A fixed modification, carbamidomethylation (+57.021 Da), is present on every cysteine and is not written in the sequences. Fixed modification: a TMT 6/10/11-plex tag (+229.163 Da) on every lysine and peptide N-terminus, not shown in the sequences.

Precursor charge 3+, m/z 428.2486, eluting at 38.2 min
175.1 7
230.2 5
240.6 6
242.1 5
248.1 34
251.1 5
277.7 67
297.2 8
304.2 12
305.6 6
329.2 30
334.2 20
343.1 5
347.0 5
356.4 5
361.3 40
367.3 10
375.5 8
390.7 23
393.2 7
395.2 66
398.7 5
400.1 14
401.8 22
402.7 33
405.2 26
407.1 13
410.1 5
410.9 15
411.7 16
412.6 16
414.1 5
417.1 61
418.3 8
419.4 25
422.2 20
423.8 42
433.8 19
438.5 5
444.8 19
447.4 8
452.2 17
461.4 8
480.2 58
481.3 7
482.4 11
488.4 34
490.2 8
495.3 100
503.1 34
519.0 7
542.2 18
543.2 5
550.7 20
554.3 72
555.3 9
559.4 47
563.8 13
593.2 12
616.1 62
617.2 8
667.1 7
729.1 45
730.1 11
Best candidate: GSELLHLER
Assignment confidence: 0.98
Not ruled out: none
Calculated monoisotopic mass: 1281.7244 Da
Bond coverage: 6 of 8
Neutral mass: 1281.724 Da
Labelled peaks: 175.1 is y1; 277.7 is y4^2; 304.2 is y2; 334.2 is y5^2; 390.7 is y6^2; 400.1 is y3-NH3; 417.1 is y3; 418.3 is y3+i; 422.2 is p-H2O^3; 433.8 is b6^2; 503.1 is b3; 554.3 is y4; 555.3 is y4+i; 616.1 is b4; 617.2 is b4+i

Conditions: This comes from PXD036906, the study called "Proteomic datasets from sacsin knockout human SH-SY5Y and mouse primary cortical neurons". The biological source of the sample is Mus musculus. Peptides were produced with trypsin as the protease. Fragmentation by CID. Fragment tolerance: 0.5 m/z.